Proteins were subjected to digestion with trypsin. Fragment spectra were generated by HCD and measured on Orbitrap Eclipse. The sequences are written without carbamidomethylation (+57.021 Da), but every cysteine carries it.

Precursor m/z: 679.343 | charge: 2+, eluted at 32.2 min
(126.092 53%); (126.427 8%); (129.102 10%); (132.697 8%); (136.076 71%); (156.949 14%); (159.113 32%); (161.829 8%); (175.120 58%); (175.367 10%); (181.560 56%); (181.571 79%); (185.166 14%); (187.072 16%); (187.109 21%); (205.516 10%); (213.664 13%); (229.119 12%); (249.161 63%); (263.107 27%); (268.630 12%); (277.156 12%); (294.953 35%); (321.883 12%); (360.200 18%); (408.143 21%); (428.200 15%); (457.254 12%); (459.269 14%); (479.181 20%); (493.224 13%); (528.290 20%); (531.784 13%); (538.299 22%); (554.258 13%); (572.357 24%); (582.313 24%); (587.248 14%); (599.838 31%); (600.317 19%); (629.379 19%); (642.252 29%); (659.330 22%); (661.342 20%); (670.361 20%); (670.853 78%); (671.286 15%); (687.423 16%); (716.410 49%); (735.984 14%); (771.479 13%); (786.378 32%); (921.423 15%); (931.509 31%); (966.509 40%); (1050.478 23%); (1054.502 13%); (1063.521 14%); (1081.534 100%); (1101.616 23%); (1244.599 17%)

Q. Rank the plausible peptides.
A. IYDSYSK(ac)VGQR
Match confidence: 0.99
Close rivals: n/a

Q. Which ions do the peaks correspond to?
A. {"y1 +R": 175.120, "y3 +GQ": 360.200, "y4 +V": 459.269, "y5 +K(ac)": 629.379, "y6 +S": 716.410, "y8 +SY": 966.509, "y9 +D": 1081.534, "y10 +Y": 1244.599, "b2 +IY": 277.156, "y9-H2O": 1063.521, "a2": 249.161, "Imm-K(ac)-NH3": 126.092, "Imm-Y": 136.076}